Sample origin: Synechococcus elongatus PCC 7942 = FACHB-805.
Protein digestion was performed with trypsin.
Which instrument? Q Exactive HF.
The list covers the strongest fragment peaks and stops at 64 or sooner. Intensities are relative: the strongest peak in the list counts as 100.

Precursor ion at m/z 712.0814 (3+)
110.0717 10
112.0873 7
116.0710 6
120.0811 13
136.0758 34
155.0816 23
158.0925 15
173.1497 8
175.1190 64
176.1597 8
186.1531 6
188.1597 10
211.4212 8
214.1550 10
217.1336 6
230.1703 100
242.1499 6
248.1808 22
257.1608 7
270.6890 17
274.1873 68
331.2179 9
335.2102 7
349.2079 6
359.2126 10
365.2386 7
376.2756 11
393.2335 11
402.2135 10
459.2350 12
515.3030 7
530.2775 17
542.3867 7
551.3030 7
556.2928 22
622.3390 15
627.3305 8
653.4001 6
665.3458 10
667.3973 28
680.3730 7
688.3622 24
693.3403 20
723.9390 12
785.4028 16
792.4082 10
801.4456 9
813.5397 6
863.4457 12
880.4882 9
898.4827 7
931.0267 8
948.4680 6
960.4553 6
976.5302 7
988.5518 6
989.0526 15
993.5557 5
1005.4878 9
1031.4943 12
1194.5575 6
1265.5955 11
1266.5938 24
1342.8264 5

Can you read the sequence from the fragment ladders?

Given a precursor m/z of 712.0814 and a charge of 3+, the neutral mass equals 2133.222 Da.

y series | from C-terminus | start H2O + H+ (19.018):
y1 175.1190: +156.1012 = R
y2 274.1873: +99.0683 = V
y ion 688.3622: +414.1749 = a gap that this step does not resolve
y ion 801.4456: +113.0834 = L/I
y ion 1342.8264: +541.3808 = a gap that this step does not resolve
MH+ exceeds the last y ion by 791.40, corresponding to a gap that this step does not resolve

The b series goes from the N-terminus, and its starting value is a proton (1.007):
b1 359.2126: +358.2053 = E with the terminal +229.16
b3 530.2775: +171.0649 = tentatively G + N, order unknown
b4 693.3403: +163.0628 = Y
b5 792.4082: +99.0679 = V
b6 863.4457: +71.0375 = A
b7 976.5302: +113.0845 = L/I

Between the cleavages of b 976.5302 and y 801.4456, by the precursor mass: 357.26 = K(+229.16)

Partial sequence: (tmt)-E[171.0649]YVALK(tmt)L[414.1749]VR. Leu and Ile weigh the same, so both are written L.

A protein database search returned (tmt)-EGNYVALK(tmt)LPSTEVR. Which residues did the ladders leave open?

171.0649 Da is GN, whose residues add up to 171.064.
414.1749 Da is PSTE, whose residues add up to 414.175.
Its calculated mass is 2133.220 Da, and the precursor gives 2133.222.

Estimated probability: 99%
Explained peaks:
* 175.1190 = y1
* 274.1873 = y2
* 688.3622 = y6
* 801.4456 = y7
* 1342.8264 = y10
* 359.2126 = b1
* 530.2775 = b3
* 693.3403 = b4
* 792.4082 = b5
* 863.4457 = b6
* 976.5302 = b7
* 667.3973 = b8 2+
* 723.9390 = b9 2+
* 931.0267 = b13 2+
* 158.0925 = y1-NH3
* 257.1608 = y2-NH3
* 331.2179 = a1
* 665.3458 = a4
* 542.3867 = ALK(tmt) internal
* 112.0873 = immonium R-NH3
* 136.0758 = immonium Y
* 230.1703 = whole tag
Probably mixed in: (tmt)-YASAYYGPFR (2+, m/z 712.36): b3 551.3030, b4 622.3390, b5 785.4028, b6 948.4680, y8 960.4553, b7 1005.4878, y9 1031.4943